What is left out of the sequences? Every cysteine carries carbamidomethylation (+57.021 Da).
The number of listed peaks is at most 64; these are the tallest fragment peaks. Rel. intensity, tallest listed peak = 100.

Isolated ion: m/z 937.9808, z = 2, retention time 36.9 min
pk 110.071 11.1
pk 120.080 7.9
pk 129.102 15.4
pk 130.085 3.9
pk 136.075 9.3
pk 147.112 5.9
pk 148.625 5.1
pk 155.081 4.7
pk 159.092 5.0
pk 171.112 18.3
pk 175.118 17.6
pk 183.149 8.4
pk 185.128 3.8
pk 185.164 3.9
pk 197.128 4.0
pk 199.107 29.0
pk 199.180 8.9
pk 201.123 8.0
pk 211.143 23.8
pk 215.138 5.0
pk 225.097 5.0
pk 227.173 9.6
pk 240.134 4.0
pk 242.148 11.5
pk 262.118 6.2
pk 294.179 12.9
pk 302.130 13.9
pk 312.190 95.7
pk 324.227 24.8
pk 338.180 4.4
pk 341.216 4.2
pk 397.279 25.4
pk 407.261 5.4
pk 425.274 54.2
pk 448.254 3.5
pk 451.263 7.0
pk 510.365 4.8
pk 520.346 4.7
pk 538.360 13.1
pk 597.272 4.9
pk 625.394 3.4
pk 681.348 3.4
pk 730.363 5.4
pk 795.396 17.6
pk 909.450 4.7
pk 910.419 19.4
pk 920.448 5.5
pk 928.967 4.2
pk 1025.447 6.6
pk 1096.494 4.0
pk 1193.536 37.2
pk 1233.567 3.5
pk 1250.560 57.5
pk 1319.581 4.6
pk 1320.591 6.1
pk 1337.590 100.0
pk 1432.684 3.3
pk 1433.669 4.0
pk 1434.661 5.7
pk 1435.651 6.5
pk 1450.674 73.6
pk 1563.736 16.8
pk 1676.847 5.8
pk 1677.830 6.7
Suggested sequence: TPLIISGPADDNTELYR [99%]
Error: +2.6 ppm
Neutral mass: 1873.947 Da
Order not shown by the fragments: T1-P2, T13-E14
Explained peaks: imm Y = 136.08, GP internal = 155.08, a2+ = 171.11, y1+ = 175.12, PL-CO internal = 183.15, b2+ = 199.11, LI-CO internal = 199.18, IS internal = 201.12, PL internal = 211.14, LI internal = 227.17, b3-H2O+ = 294.18, b3+ = 312.19, PLI internal = 324.23, y2+ = 338.18, a4+ = 397.28, b4-H2O+ = 407.26, b4+ = 425.27, y3+ = 451.26, a5+ = 510.37, b5-H2O+ = 520.35, b5+ = 538.36, y10++ = 597.27, b6+ = 625.39, y5+ = 681.35, y6+ = 795.40, y7+ = 910.42, p-H2O++ = 928.97, y8+ = 1025.45, y9+ = 1096.49, y10+ = 1193.54, y11+ = 1250.56, y12-H2O+ = 1319.58, y12-H2O+ isotope = 1320.59, y12+ = 1337.59, y13+ = 1450.67, y15+ = 1676.85

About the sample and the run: Ex vivo fecal microbiota cultured with drugs; proteins trypsin-digested; label-free nanoLC-MS/MS on C18 tip column, 1 h gradient, Orbitrap Exploris 480, DDA top-15 HCD. Sample details: organism: human gut metagenome; material: feces (ex vivo cultured gut microbiota). The protease here was trypsin. Fragmentation by HCD; spectra measured on Orbitrap Exploris 480.